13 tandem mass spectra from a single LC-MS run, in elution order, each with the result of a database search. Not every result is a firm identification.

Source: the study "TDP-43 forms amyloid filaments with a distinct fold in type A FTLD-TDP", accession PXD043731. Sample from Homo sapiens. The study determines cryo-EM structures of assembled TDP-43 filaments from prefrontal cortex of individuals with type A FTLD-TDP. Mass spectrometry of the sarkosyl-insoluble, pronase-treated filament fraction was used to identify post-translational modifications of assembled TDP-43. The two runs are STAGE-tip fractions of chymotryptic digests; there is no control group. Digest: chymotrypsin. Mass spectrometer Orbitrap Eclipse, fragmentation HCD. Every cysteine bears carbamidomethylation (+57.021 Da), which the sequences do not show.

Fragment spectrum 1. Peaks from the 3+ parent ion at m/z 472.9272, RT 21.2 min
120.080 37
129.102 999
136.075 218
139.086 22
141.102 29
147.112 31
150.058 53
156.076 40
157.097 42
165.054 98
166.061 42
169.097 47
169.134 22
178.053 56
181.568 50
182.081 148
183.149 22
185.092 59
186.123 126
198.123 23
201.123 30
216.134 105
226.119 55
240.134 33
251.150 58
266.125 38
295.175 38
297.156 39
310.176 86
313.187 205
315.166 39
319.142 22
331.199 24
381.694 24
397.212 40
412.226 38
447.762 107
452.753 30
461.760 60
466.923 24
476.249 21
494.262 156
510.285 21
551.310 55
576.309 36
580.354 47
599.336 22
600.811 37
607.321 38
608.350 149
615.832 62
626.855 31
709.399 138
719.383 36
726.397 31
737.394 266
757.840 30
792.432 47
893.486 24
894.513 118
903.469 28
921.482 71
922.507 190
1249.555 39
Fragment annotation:
182.081,y1 +Y
310.176,y2 +K
397.212,y3 +S
494.262,y4 +P
551.310,y10++
615.832,y11++ +E
186.123,b2 +GK
315.166,b3 +E
726.397,b7
412.226,b8++ +P
922.507,b9 +V
461.760,b9++
510.285,b10++ +P
476.249,y4-H2O
576.309,y5-NH3
169.097,b2-NH3
297.156,b3-H2O
226.119,b5-H2O++
607.321,b6-H2O
452.753,b9-H2O++
894.513,a9
466.923,precursor-NH3+++
295.175,int. PSK-H2O
313.187,int. PSK
136.075,imm. Y
Peptide call: GKEGPRTPVPSKY with an M+1 precursor 99%
Elemental formula: C63H102N18O19 | Precursor neutral mass: 1415.760 Da (M+1 peak)

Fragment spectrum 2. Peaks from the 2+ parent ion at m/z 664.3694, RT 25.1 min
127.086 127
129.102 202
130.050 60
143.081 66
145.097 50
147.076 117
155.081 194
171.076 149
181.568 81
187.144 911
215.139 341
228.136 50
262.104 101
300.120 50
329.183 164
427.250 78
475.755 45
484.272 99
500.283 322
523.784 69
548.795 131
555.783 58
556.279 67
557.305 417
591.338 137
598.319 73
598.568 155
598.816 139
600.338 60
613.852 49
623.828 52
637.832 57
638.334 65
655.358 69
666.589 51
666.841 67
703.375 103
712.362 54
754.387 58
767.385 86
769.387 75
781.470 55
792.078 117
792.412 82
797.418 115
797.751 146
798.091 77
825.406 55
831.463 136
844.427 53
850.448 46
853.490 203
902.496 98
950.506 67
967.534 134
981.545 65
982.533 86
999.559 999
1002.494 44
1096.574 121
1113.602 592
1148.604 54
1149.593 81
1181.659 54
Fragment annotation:
147.076,y1 +Q
262.104,y2 +D
703.375,y6
831.463,y7 +K
999.559,y9 +PA
500.283,y9++
1113.602,y10 +N
557.305,y10++
613.852,y11++ +I
215.139,b2 +TI
329.183,b3 +N
781.470,b7
1181.659,b11
591.338,b11++
130.050,y1-NH3
981.545,y9-H2O
982.533,y9-NH3
1096.574,y10-NH3
548.795,y10-NH3++
187.144,a2
228.136,int. IN
Peptide call: TINPAKRITADQ 99%
Elemental formula: C56H98N18O19 | Precursor neutral mass: 1326.724 Da

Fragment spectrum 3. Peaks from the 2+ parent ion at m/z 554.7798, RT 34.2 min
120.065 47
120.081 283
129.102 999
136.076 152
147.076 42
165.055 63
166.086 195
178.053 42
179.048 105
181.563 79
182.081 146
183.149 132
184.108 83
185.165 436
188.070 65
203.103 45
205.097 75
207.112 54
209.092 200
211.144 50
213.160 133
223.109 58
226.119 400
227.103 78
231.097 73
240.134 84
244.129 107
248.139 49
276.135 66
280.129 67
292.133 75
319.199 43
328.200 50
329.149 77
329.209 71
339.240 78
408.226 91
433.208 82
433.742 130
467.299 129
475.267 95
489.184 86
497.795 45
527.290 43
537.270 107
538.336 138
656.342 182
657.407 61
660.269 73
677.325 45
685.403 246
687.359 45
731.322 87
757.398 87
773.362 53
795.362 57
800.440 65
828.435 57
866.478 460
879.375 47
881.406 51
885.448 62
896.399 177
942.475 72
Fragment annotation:
166.086,y1 +F
280.129,y2 +N
408.226,y3 +K
537.270,y4 +E
795.362,y6 +EE
896.399,y7 +T
213.160,b2 +VI
879.375,y7-NH3
185.165,a2
489.184,int. TEEE
120.081,imm. F
Peptide call: VITEEEKNF 95%
Elemental formula: C49H77N11O18 | Precursor neutral mass: 1107.545 Da

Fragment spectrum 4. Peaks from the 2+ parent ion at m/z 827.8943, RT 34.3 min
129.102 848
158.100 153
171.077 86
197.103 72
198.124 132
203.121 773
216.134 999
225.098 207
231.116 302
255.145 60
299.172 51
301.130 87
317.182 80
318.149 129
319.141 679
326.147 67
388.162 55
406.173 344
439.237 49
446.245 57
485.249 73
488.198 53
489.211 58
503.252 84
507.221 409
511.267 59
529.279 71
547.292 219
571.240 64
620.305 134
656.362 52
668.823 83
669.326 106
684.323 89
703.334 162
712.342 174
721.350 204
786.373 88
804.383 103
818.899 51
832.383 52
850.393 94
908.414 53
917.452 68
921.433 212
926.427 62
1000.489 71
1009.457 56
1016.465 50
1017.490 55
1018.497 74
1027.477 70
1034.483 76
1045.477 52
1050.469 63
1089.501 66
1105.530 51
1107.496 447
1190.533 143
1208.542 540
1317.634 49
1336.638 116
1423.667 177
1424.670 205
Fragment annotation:
319.141,y2 +HY
406.173,y3 +S
507.221,y4 +T
620.305,y5 +I
721.350,y6 +T
850.393,y7 +E
921.433,y8 +A
1050.469,y9 +E
1107.496,y10 +G
1208.542,y11 +T
1336.638,y12 +K
668.823,y12++
1423.667,y13 +S
712.342,y13++
231.116,b2 +MV
318.149,b3 +S
446.245,b4 +K
547.292,b5 +T
1034.483,b10
301.130,y2-H2O
388.162,y3-H2O
489.211,y4-H2O
832.383,y7-H2O
1190.533,y11-H2O
529.279,b5-H2O
1016.465,b10-H2O
1317.634,b13-H2O
203.121,a2
197.103,int. SH-CO
198.124,int. SK-H2O
216.134,int. SK
225.098,int. SH
299.172,int. SKT-H2O
317.182,int. SKT
326.147,int. TSH
669.326,y12++ 13C
1424.670,y13 13C
Peptide call: MVSKTGEAETITSHY with an M+1 precursor 99%
Elemental formula: C70H112N18O26S | Precursor neutral mass: 1653.774 Da (M+1 peak)

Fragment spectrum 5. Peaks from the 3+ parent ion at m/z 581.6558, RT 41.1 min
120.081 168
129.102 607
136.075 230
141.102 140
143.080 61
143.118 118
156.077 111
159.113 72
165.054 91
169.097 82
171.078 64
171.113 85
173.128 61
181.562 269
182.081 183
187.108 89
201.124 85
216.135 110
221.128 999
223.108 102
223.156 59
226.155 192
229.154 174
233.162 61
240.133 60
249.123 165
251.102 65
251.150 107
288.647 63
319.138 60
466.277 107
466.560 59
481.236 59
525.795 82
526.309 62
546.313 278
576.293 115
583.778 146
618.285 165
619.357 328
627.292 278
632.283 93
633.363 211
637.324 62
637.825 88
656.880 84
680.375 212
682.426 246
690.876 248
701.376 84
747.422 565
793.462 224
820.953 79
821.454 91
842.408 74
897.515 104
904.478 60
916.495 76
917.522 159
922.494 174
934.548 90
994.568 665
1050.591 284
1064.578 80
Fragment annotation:
182.081,y1 +Y
466.277,y3 +RK
680.375,y5 +VD
793.462,y6 +I
922.494,y7 +E
1050.591,y8 +K
525.795,y8++
633.363,y10++ +SK
690.876,y11++ +N(+0.98)
747.422,y12++ +L
820.953,y13++ +F
249.123,b2 +TF
904.478,y7-H2O
221.128,a2
120.081,imm. F
136.075,imm. Y
821.454,y13++ 13C
Peptide call: TFLN(+0.98)SKKEIVDRKY with an M+1 precursor 90%
Elemental formula: C79H128N20O24 | Precursor neutral mass: 1741.946 Da (M+1 peak)

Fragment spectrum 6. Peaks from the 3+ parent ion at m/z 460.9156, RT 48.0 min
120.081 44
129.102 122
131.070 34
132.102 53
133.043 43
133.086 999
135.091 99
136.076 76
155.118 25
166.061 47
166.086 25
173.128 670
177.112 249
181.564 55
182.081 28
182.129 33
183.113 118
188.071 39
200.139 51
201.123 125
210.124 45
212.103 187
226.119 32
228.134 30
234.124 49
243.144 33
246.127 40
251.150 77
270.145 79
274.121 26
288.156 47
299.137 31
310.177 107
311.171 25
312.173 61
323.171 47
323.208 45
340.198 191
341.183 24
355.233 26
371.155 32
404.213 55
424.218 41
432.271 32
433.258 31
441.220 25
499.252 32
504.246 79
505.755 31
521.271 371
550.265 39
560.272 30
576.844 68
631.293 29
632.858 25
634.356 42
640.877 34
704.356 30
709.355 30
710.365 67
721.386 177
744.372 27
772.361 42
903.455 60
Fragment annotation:
132.102,y1 +L
634.356,y5
903.455,y8 +PDG
228.134,b2 +QV
210.124,b2-H2O
323.208,b3-H2O
560.272,b10-NH3++
200.139,a2
133.043,imm. C(cam)
Peptide call: QVIHPDGTKCLL 60%
Precursor neutral mass: 1379.725 Da

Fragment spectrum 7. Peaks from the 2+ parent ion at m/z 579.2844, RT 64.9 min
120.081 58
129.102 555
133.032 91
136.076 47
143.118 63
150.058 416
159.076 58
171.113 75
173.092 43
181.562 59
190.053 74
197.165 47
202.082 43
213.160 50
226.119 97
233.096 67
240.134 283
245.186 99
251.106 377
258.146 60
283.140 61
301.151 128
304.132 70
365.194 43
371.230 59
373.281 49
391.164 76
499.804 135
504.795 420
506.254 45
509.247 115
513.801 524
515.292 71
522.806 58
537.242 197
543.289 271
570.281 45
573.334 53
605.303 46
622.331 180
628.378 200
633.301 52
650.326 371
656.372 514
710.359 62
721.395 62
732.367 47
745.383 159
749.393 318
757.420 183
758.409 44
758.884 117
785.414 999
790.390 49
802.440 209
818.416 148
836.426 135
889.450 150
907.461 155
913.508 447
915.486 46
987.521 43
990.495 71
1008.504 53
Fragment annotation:
150.058,y1 +M
251.106,y2 +T
537.242,b5
650.326,b6 +L
749.393,b7 +V
836.426,b8 +S
907.461,b9 +A
1008.504,b10 +T
233.096,y2-H2O
304.132,y3-H2O
391.164,y4-H2O
633.301,b6-NH3
732.367,b7-NH3
818.416,b8-H2O
889.450,b9-H2O
990.495,b10-H2O
258.146,a3
509.247,a5
622.331,a6
721.395,a7
570.281,precursor-H2O++
365.194,int. LNH
371.230,int. LVSA
Peptide call: GDLNHLVSATM 99%
Elemental formula: C48H80N14O17S | Precursor neutral mass: 1156.554 Da

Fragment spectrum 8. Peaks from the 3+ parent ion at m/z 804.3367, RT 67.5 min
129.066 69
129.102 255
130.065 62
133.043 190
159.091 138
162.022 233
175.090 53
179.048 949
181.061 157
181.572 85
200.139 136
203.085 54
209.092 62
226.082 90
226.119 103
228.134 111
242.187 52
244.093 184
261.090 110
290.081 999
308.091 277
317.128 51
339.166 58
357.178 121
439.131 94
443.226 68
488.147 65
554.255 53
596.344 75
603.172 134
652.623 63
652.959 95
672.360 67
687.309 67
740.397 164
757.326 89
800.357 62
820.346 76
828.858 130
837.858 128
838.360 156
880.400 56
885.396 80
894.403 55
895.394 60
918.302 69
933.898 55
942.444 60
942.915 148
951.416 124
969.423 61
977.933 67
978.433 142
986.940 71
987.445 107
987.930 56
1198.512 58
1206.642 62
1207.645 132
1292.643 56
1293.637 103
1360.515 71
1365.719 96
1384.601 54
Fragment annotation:
179.048,y1 +C
308.091,y2 +E
439.131,y3 +M
244.093,b2 +QD
357.178,b3 +I
837.858,b14++
894.403,b15++ +L
951.416,b16++ +N
986.940,b17++ +A
290.081,y2-H2O
226.082,b2-H2O
339.166,b3-H2O
596.344,b5-NH3
1198.512,b10-NH3
1384.601,b11-NH3
757.326,b12-NH3++
828.858,b14-H2O++
885.396,b15-H2O++
942.915,b16-NH3++
977.933,b17-H2O++
978.433,b17-NH3++
175.090,int. AM-CO
200.139,int. LN-CO
203.085,int. AM
228.134,int. LN
242.187,int. IK
261.090,int. ME
317.128,int. NAM
488.147,int. PDCD
603.172,int. PDCDD
133.043,imm. C(cam)
159.091,imm. W
838.360,b14++ 13C
987.445,b17++ 13C
Peptide call: QDIKKPDCDDWESGLNAMEC 90%
Elemental formula: C98H151N27O38S3 | Precursor neutral mass: 2409.988 Da

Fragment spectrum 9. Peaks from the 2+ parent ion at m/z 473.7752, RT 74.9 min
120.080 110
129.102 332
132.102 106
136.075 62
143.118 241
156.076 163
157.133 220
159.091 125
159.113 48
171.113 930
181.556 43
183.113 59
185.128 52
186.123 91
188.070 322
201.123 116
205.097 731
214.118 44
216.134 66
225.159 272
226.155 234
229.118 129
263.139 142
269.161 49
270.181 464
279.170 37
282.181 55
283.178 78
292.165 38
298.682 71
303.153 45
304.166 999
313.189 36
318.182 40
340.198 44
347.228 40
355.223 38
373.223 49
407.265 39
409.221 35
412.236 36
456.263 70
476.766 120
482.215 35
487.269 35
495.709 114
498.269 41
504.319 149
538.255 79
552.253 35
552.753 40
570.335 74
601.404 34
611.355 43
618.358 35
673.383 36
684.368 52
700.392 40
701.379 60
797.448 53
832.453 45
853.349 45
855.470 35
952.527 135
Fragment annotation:
132.102,y1 +L
279.170,y2 +F
407.265,y3 +K
504.319,y4 +P
618.358,y5 +N
832.453,y7 +DV
229.118,b2 +LD
201.123,a2
120.080,imm. F
Peptide call: LDVNPKFL with an M+1 precursor 90%
Elemental formula: C45H72N10O12 | Precursor neutral mass: 945.536 Da (M+1 peak)

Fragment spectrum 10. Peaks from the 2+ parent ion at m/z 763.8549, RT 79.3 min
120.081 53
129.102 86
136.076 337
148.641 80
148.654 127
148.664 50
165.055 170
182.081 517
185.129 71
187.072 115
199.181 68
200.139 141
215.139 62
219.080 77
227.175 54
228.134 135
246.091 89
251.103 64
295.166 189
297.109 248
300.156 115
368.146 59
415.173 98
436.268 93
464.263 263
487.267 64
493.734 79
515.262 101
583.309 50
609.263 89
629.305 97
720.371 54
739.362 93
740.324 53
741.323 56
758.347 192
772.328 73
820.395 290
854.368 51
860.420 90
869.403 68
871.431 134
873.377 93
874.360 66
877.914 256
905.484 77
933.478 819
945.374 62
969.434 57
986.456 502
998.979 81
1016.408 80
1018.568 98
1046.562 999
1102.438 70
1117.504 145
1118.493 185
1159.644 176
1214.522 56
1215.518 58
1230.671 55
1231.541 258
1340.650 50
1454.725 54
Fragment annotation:
182.081,y1 +Y
295.166,y2 +L
215.139,b2 +IT
515.262,b4 +YH
629.305,b5 +N
758.347,b6 +E
871.431,b7 +L
986.456,b8 +D
493.734,b8++
1117.504,b9 +M
1231.541,b10 +N
741.323,b6-NH3
969.434,b8-NH3
1214.522,b10-NH3
487.267,a4
415.173,int. YHN
136.076,imm. Y
1215.518,b10-NH3 13C
Peptide call: ITYHNELDMNLY with an M+1 precursor 99%
Elemental formula: C68H100N16O22S | Precursor neutral mass: 1525.695 Da (M+1 peak)

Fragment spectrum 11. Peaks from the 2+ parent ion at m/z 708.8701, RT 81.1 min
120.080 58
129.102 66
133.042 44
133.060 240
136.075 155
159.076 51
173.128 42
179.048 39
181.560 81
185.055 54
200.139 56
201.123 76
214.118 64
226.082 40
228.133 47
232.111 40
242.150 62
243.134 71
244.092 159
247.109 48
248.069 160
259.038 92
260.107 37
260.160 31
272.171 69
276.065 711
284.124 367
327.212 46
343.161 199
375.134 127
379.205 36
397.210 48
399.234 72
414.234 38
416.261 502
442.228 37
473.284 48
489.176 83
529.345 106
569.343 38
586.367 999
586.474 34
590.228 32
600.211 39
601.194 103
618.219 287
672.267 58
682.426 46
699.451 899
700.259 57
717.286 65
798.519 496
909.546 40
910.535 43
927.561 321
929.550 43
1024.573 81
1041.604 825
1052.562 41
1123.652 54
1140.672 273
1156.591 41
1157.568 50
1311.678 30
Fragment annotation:
260.160,y2 +QL
416.261,y3 +R
529.345,y4 +I
586.367,y5 +G
699.451,y6 +I
798.519,y7 +V
927.561,y8 +E
1041.604,y9 +N
1140.672,y10 +V
276.065,b2 +DC
375.134,b3 +V
489.176,b4 +N
618.219,b5 +E
717.286,b6 +V
242.150,y2-H2O
243.134,y2-NH3
399.234,y3-NH3
569.343,y5-NH3
682.426,y6-NH3
909.546,y8-H2O
910.535,y8-NH3
1024.573,y9-NH3
1123.652,y10-NH3
600.211,b5-H2O
601.194,b5-NH3
700.259,b6-NH3
248.069,a2
590.228,a5
214.118,int. VN
226.082,int. NE-H2O
232.111,int. CV-CO
244.092,int. NE
260.107,int. CV
327.212,int. GIR
343.161,int. VNE
442.228,int. VNEV
133.042,imm. C(cam)
Peptide call: DCVNEVIGIRQL with an M+1 precursor 99%
Elemental formula: C59H102N18O20S | Precursor neutral mass: 1415.726 Da (M+1 peak)

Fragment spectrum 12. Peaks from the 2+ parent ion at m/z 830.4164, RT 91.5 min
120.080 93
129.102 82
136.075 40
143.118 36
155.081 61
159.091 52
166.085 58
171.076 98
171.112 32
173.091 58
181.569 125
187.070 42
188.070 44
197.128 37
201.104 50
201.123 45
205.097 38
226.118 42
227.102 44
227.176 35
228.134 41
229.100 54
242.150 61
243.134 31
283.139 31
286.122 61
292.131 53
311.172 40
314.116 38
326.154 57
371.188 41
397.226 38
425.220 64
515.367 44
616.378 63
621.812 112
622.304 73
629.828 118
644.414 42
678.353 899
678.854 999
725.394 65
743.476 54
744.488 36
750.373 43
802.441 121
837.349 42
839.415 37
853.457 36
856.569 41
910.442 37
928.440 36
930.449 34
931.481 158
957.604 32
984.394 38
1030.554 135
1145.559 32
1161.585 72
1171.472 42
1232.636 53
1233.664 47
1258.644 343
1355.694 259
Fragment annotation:
616.378,y6
802.441,y8 +GE
931.481,y9 +E
1030.554,y10 +V
1161.585,y11 +M
1258.644,y12 +P
629.828,y12++
1355.694,y13 +P
678.353,y13++
173.091,b2 +AT
155.081,b2-H2O
286.122,b3-H2O
143.118,int. GL-CO
171.112,int. GL
187.070,int. EG
201.104,int. MP-CO
229.100,int. MP
242.150,int. GLA
326.154,int. MPP
425.220,int. PPMV
678.854,y13++ 13C
Peptide call: ATMPPMVEGEGLASRL with an M+1 precursor 99%
Elemental formula: C70H119N19O23S2 | Precursor neutral mass: 1658.818 Da (M+1 peak)

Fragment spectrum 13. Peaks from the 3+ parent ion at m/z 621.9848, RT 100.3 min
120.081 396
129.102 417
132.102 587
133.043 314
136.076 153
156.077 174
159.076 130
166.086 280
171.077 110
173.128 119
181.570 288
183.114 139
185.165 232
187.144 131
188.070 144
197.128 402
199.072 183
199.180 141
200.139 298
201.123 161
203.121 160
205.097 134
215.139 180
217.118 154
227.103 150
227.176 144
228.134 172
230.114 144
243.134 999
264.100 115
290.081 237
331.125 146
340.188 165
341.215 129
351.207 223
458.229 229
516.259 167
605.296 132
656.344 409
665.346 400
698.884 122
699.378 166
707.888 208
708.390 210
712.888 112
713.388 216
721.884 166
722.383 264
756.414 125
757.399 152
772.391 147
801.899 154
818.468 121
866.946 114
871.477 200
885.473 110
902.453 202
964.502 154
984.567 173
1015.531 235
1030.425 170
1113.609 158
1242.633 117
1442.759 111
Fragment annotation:
132.102,y1 +L
516.259,b4
871.477,b7 +KNI
984.567,b8 +L
1113.609,b9 +E
1242.633,b10 +E
665.346,b11++ +S
1442.759,b12 +L
721.884,b12++
801.899,b13++ +C
243.134,y2-H2O
656.344,b11-H2O++
712.888,b12-H2O++
203.121,a2
341.215,int. NIL
133.043,imm. C(cam)
713.388,b12-H2O++ 13C
722.383,b12++ 13C
Peptide call: VMERKNILEESLCEL with an M+1 precursor 99%
Elemental formula: C78H135N21O27S2 | Precursor neutral mass: 1862.933 Da (M+1 peak)